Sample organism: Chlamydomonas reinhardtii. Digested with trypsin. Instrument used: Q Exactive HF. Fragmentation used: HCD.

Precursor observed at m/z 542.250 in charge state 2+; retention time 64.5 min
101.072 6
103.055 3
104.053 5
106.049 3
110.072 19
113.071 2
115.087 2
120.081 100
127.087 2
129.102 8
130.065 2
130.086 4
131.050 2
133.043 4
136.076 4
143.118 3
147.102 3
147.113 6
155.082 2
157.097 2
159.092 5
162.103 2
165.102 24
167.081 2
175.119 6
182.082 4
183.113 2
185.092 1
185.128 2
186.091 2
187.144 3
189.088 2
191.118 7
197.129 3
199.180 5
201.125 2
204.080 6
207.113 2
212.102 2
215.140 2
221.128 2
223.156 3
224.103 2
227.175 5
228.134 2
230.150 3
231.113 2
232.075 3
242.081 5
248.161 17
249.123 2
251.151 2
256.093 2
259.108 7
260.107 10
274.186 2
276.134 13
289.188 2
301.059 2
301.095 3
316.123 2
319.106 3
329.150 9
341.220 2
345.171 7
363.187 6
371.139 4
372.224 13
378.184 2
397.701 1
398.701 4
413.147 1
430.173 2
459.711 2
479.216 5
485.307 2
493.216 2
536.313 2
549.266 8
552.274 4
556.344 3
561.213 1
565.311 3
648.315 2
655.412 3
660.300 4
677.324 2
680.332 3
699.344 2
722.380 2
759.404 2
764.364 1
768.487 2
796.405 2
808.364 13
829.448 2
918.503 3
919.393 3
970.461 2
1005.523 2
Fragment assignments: 147.11 (y1 +K); 248.16 (y2 +T); 363.19 (y3 +D); 549.27 (y4 +W); 677.32 (y5 +Q); 808.36 (y6 +M); 276.13 (b2 +FQ); 129.10 (y1-H2O); 130.09 (y1-NH3); 230.15 (y2-H2O); 660.30 (y5-NH3); 459.71 (y7-H2O^2); 259.11 (b2-NH3); 260.11 (internal QM); 430.17 (internal QWD); 561.21 (internal MQWD); 101.07 (immonium Q); 104.05 (immonium M); 120.08 (immonium F); 159.09 (immonium W)
ID: FQMQWDTK
Match confidence: confident
Mods: none
Matched intensity: 45%
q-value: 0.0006
Source protein: TIR domain-containing protein (CHLRE_01g054600v5, A0A2K3E8A1)
Residues: 672-679
Species: Chlamydomonas reinhardtii